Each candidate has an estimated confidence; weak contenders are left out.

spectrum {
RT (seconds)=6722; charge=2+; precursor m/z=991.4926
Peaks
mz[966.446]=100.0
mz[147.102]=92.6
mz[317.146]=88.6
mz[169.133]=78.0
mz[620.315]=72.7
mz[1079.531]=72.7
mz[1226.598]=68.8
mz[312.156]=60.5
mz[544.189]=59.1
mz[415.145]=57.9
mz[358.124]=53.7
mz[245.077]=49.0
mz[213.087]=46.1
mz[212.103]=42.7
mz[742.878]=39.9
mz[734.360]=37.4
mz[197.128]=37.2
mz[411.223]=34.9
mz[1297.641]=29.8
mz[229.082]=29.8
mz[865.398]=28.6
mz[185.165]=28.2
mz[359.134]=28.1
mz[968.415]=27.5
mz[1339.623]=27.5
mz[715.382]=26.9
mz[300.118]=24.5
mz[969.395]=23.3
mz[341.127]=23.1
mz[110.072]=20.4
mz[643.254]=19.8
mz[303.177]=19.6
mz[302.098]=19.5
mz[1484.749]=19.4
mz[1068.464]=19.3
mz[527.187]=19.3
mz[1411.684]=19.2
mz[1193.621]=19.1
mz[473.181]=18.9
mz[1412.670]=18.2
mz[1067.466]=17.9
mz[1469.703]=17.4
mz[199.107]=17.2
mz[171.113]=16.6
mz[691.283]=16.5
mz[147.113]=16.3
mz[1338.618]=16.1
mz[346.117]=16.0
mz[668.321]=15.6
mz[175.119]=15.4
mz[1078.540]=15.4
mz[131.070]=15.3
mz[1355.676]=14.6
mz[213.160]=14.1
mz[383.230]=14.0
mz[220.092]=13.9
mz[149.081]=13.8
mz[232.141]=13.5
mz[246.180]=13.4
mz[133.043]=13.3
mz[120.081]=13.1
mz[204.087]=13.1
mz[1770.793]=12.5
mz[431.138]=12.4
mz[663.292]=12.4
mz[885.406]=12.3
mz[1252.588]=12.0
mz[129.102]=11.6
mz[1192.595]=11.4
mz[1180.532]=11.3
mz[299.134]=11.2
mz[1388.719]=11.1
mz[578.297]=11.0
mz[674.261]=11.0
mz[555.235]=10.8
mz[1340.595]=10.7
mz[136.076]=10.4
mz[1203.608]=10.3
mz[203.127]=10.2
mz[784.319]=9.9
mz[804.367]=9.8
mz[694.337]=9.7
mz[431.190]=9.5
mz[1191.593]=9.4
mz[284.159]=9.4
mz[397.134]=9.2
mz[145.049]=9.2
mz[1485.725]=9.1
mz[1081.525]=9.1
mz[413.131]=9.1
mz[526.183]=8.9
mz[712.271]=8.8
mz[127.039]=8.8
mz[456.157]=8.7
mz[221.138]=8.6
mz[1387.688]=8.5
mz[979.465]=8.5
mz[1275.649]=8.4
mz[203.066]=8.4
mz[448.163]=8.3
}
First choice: LVPTC[+57.0215]NAFITMNPGYAGR, probable
Mods: carbamidomethylation on C5; Molecular formula: C87H136N24O25S2; Calculated monoisotopic mass: 1980.9550 Da; Precursor mass error: +7.9 ppm; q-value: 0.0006
Peak annotations:
- 120.081: imm(F)
- 133.043: imm(C(cam))
- 136.076: imm(Y)
- 175.119: y1
- 185.165: a2
- 213.160: b2
- 232.141: y2
- 303.177: y3
- 346.117: internal-C[+57.0215]NA
- 473.181: internal-PTC[+57.0215]N
- 620.315: y6
- 691.283: internal-PTC[+57.0215]NAF
- 734.360: y7
- 865.398: y8
- 885.406: y16(2+)
- 966.446: y9
- 1079.531: y10
- 1226.598: y11
- 1297.641: y12
- 1411.684: y13

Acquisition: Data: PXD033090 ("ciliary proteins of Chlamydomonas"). Organism of origin: Chlamydomonas reinhardtii. The sample: strain: 21gr (CC-1690, mt+); genotype: wild type; material: cilia. Protein cleavage by trypsin. Data were collected with HCD fragmentation on Q Exactive HF.